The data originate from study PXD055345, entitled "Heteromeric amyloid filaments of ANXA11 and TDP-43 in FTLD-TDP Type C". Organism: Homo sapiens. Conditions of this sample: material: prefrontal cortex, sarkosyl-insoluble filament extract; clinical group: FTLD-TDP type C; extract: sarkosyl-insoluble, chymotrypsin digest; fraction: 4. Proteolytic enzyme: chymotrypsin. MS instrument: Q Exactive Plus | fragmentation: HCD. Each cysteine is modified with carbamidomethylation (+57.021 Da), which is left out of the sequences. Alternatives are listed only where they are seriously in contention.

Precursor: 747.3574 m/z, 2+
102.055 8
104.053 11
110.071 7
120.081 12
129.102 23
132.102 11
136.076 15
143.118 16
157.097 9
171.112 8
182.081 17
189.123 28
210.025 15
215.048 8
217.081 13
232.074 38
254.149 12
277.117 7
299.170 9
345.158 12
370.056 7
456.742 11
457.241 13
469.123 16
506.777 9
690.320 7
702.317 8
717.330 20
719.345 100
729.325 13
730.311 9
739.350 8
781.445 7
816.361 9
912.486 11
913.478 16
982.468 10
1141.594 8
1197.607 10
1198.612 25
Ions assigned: 132.102 y_1, 189.123 y_2, 232.074 b_2, 345.158 b_3, 816.361 b_8, 171.112 y_2-H2O, 104.053 immonium M
Putative peptide: ACISANQAMTTGVGL (very likely)
PTMs: only the fixed ones; Molecular formula: C60H104N18O22S2; Monoisotopic mass: 1492.7014 Da; Error: -0.8 ppm; Explained intensity: 20%; Cleavages seen: 5 of 14; Protein match: Trifunctional enzyme subunit beta, mitochondrial (HADHB, P55084); Protein positions: 137-151; Protein's organism: Homo sapiens; Neutral mass: 1492.700 Da; Peptide ends: one end was not made by the enzyme; Stretches of unproven order: A1-C2, S4-A8, M9-V13